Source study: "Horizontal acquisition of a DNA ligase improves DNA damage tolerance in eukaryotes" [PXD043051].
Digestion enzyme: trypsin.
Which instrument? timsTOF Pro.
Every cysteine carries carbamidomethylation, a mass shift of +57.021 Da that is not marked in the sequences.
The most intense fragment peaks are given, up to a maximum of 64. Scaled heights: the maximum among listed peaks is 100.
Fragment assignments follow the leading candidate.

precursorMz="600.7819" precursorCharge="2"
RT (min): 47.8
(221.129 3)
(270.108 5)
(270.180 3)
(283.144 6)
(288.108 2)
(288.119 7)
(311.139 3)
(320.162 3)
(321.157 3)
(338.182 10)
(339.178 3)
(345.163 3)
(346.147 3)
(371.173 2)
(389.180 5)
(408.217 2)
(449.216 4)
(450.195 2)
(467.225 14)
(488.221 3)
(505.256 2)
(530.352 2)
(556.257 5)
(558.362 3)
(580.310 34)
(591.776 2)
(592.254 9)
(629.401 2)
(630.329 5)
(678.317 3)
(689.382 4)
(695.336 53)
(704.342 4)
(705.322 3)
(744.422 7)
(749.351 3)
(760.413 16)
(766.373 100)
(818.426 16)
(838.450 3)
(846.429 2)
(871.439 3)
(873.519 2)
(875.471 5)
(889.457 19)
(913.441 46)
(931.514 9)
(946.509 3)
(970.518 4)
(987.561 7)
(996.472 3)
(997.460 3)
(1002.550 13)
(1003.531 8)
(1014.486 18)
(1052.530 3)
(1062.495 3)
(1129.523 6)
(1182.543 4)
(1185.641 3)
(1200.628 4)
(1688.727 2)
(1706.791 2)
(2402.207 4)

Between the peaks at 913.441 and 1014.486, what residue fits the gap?
Difference 101.045, in line with threonine (T) (residue mass 101.048).

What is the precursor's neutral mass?
A neutral mass of 1199.549 Da follows from (m/z − 1.00728) × 2.

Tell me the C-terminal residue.
Arginine, R.

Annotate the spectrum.
y2+ = 338.182, y3+ = 467.225, y4+ = 580.310, y5+ = 695.336, y6+ = 766.373, y7+ = 913.441, y8+ = 1014.486, y9+ = 1129.523, b3+ = 288.119, y2-NH3+ = 321.157, y3-H2O+ = 449.216, y3-NH3+ = 450.195, y6-NH3+ = 749.351, y8-H2O+ = 996.472, y8-NH3+ = 997.460, y9-H2O++ = 556.257, b3-H2O+ = 270.108, parent-H2O++ = 591.776, TFA internal = 320.162

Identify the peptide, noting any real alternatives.
* ADTFADLEYR (confidence 0.99)

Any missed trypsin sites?
Missed cleavages: none.

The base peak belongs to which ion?
The ion observed at m/z 766.373 is y6+. It represents the last 6 residues (ADLEYR), charge 1+.

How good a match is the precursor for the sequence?
By calculation the m/z is 600.7802, which means an error of +2.8 ppm.

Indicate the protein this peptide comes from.
Uncharacterized protein (EDS130_LOCUS34269, A0A815IWW4, Adineta ricciae), residues 9 to 18; number of other genes with the same peptide: 3.